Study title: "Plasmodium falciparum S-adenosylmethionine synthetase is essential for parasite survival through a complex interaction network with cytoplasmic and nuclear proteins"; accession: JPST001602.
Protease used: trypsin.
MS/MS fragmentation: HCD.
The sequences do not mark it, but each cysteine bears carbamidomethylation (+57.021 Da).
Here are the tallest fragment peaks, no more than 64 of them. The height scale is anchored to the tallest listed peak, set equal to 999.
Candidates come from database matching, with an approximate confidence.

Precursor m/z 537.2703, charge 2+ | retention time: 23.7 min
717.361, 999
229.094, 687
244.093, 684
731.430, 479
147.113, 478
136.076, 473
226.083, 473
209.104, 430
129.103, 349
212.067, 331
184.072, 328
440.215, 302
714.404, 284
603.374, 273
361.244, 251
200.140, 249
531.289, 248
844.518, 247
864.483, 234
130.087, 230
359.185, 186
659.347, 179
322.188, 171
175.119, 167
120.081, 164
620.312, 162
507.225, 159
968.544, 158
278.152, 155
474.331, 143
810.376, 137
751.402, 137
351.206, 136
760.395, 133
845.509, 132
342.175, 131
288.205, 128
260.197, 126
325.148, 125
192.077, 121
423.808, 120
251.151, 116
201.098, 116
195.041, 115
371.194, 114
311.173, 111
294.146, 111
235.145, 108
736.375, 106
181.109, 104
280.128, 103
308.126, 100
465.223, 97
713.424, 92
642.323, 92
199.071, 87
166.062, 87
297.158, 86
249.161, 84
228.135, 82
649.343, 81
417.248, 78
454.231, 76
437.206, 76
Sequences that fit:
  ENIPLNDMK: 0.99
Modifications: none
Formula: C45H76N12O16S
Monoisotopic mass: 1072.5223 Da
Matched intensity: 32%
Cleavages seen: 6 of 8
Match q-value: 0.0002
Precursor neutral mass: 1072.526 Da
Annotation:
717.361, 999 = y6
229.094, 687 = none
244.093, 684 = b2
731.430, 479 = none
147.113, 478 = y1
136.076, 473 = none
226.083, 473 = b2-H2O
209.104, 430 = none
129.103, 349 = y1-H2O
212.067, 331 = none
184.072, 328 = none
440.215, 302 = int(PLND)
714.404, 284 = none
603.374, 273 = none
361.244, 251 = none
200.140, 249 = none
531.289, 248 = none
844.518, 247 = none
864.483, 234 = none
130.087, 230 = y1-NH3
359.185, 186 = y6++
659.347, 179 = none
322.188, 171 = none
175.119, 167 = none
120.081, 164 = none
620.312, 162 = y5
507.225, 159 = y4
968.544, 158 = none
278.152, 155 = y2
474.331, 143 = none
810.376, 137 = none
751.402, 137 = none
351.206, 136 = none
760.395, 133 = none
845.509, 132 = none
342.175, 131 = none
288.205, 128 = none
260.197, 126 = none
325.148, 125 = none
192.077, 121 = none
423.808, 120 = none
251.151, 116 = none
201.098, 116 = none
195.041, 115 = none
371.194, 114 = none
311.173, 111 = none
294.146, 111 = none
235.145, 108 = none
736.375, 106 = none
181.109, 104 = none
280.128, 103 = none
308.126, 100 = none
465.223, 97 = none
713.424, 92 = none
642.323, 92 = none
199.071, 87 = none
166.062, 87 = none
297.158, 86 = none
249.161, 84 = none
228.135, 82 = none
649.343, 81 = none
417.248, 78 = none
454.231, 76 = b4
437.206, 76 = b4-NH3
Likely co-fragmented peptide: NNVHIASLTQNEIR/3 at m/z 536.96, with 175.12: y1; 229.09: b2; 288.21: y2; 417.25: y3; 465.22: b4; 531.29: y4; 649.34: b6; 659.35: y5; 736.38: b7; 760.40: y6